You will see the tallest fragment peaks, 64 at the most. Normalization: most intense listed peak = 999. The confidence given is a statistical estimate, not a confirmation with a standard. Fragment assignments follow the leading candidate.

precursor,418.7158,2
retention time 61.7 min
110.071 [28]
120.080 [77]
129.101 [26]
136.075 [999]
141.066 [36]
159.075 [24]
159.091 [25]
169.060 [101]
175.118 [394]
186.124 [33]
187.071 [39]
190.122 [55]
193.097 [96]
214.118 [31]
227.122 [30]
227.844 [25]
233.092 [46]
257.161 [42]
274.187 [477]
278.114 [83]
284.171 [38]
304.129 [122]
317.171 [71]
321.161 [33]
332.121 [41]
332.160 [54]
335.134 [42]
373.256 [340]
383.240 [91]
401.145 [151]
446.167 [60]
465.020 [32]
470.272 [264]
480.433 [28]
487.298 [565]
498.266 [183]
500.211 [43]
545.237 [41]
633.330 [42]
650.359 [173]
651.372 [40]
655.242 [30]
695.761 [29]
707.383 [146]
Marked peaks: [(175.118, "y1 +R"), (274.187, "y2 +V"), (373.256, "y3 +V"), (487.298, "y4 +N"), (650.359, "y5 +Y"), (707.383, "y6 +G"), (187.071, "b2 +EG"), (257.161, "y2-NH3"), (470.272, "y4-NH3"), (633.330, "y5-NH3"), (317.171, "y5-NH3++"), (169.060, "b2-H2O"), (332.121, "b3-H2O"), (446.167, "b4-H2O"), (545.237, "b5-H2O"), (159.075, "a2"), (186.124, "internal NV-CO"), (214.118, "internal NV"), (278.114, "internal YN"), (335.134, "internal GYN"), (136.075, "Imm-Y")]
Peptide call: EGYNVVR
Est. probability: 0.99
Modifications: none | Calculated mass: 835.4188 Da | Explained intensity: 75% | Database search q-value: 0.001 | From protein: Nucleoside diphosphate kinase, mitochondrial (NME4, O00746) | Specificity: one end was not made by the enzyme | Order not fixed by the main ion series: none

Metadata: This one is from Homo sapiens. Sample conditions: strain: HEK293T; material: cells; treatment: bait: NME4. The digest was prepared with trypsin. The instrument in this experiment was Q Exactive HF; ions were fragmented by HCD.